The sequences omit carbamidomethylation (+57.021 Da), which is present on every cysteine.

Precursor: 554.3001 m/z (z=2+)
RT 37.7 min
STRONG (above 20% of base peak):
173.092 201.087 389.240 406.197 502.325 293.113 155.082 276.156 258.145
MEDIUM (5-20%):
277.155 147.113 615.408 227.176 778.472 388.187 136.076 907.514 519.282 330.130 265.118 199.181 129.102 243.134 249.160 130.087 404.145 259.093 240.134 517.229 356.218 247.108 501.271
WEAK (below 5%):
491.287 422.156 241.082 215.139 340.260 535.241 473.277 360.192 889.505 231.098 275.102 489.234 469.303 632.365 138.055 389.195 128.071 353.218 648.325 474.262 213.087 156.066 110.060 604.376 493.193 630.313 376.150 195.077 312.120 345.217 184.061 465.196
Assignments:
* 147.113 = y1 +K
* 276.156 = y2 +E
* 389.240 = y3 +L
* 502.325 = y4 +I
* 615.408 = y5 +L
* 778.472 = y6 +Y
* 907.514 = y7 +E
* 201.087 = b2 +AE
* 330.130 = b3 +E
* 493.193 = b4 +Y
* 129.102 = y1-H2O
* 130.087 = y1-NH3
* 258.145 = y2-H2O
* 889.505 = y7-H2O
* 312.120 = b3-H2O
* 173.092 = a2
* 465.196 = a4
* 199.181 = int. LI-CO
* 215.139 = int. LE-CO
* 227.176 = int. LI
* 231.098 = int. EE-CO
* 241.082 = int. EE-H2O
* 243.134 = int. LE
* 249.160 = int. YL-CO
* 259.093 = int. EE
* 265.118 = int. EY-CO
* 275.102 = int. EY-H2O
* 277.155 = int. YL
* 293.113 = int. EY
* 340.260 = int. LIL
* 356.218 = int. ILE
* 388.187 = int. EYL-H2O
* 404.145 = int. EEY-H2O
* 406.197 = int. EYL
* 422.156 = int. EEY
* 469.303 = int. LILE
* 519.282 = int. EYLI
* 535.241 = int. EEYL
* 136.076 = immonium Y
Candidates:
1) AEEYLILEK (prob. 99%)
Mods: none; Chemical formula: C51H82N10O17; Error: -0.3 ppm; Backbone bonds with an ion: 7 of 8; Residues whose order the peaks leave open: A1-E2

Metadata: Sample details: run type: standard. The spectra were recorded with HCD fragmentation. No biological sample was used; the peptides were synthesised.